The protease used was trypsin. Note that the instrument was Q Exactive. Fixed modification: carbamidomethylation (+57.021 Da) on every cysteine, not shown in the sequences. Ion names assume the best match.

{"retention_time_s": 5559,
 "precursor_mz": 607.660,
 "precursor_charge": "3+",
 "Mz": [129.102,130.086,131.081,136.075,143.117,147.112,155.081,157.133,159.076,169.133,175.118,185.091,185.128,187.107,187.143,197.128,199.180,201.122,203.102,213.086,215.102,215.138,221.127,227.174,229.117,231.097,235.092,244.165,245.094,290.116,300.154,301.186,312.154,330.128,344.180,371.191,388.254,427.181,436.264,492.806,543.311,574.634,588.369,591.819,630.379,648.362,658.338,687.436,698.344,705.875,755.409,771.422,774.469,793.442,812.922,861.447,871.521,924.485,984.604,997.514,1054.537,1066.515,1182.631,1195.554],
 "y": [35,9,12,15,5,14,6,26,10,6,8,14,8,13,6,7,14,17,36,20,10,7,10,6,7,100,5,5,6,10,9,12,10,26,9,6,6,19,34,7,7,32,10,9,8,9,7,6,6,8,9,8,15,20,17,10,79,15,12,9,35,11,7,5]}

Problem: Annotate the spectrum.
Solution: y1-H2O at 129.102 | y1-NH3 at 130.086 | y1 at 147.112 | a2 at 169.133 | b2 at 197.128 | y2 at 244.165 | int IEG at 300.154 | y3 at 301.186 | b3 at 312.154 | int DVD at 330.128 | int PDVD at 427.181 | y5 at 543.311 | y16³⁺ at 574.634 | y11²⁺ at 591.819 | y12²⁺ at 648.362 | y6 at 658.338 | y13²⁺ at 705.875 | y14²⁺ at 755.409 | y7 at 771.422 | y15²⁺ at 812.922 | y16²⁺ at 861.447 | y9 at 997.514 | y10 at 1054.537 | y11 at 1182.631

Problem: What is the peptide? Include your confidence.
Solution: VPDVDIKGPEIDIEGPK [99%]
Looks chimeric with: TELPSVSLLQK [z=2] - b2 at 231.097 | b3 at 344.180 | y3 at 388.254 | y5 at 588.369 | y6 at 687.436 | y7 at 774.469 | y8 at 871.521 | y9 at 984.604